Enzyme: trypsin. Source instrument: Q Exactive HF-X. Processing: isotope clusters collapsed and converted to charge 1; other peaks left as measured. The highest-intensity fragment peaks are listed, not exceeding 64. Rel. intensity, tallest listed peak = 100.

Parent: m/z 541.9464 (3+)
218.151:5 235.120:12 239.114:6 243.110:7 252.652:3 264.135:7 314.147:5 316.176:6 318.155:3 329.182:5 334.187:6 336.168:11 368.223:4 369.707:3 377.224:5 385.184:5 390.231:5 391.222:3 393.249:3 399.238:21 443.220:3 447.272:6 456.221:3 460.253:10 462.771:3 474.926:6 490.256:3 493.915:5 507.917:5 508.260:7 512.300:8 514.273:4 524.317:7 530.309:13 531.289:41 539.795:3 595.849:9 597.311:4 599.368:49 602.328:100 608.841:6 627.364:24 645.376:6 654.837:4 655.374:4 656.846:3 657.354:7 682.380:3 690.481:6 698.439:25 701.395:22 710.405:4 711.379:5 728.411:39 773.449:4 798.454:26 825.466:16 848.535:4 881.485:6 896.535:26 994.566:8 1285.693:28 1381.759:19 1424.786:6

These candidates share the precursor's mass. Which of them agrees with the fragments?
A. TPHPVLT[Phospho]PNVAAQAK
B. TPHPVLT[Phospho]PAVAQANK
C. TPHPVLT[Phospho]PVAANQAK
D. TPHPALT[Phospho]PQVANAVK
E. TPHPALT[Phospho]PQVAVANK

Answer: C

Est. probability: 99%
Peak identities: 602.33 is y6, 531.29 is y5, 728.41 is b7-H3PO4, 798.45 is y8, 627.36 is b6-H2O, 701.40 is y7, 825.47 is b8-H3PO4, 235.12 is int. PH, 336.17 is b3, 460.25 is y4, 595.85 is y12-H3PO4++, 994.57 is y10-H3PO4, 243.11 is int. NQ, 881.49 is y9-H3PO4, 645.38 is b6, 447.27 is int. HPVL, 334.19 is int. HPV, 385.18 is int. AANQ, 329.18 is y3-NH3, 218.15 is y2, 314.15 is int. ANQ, 462.77 is b9-H3PO4++, 318.16 is b3-H2O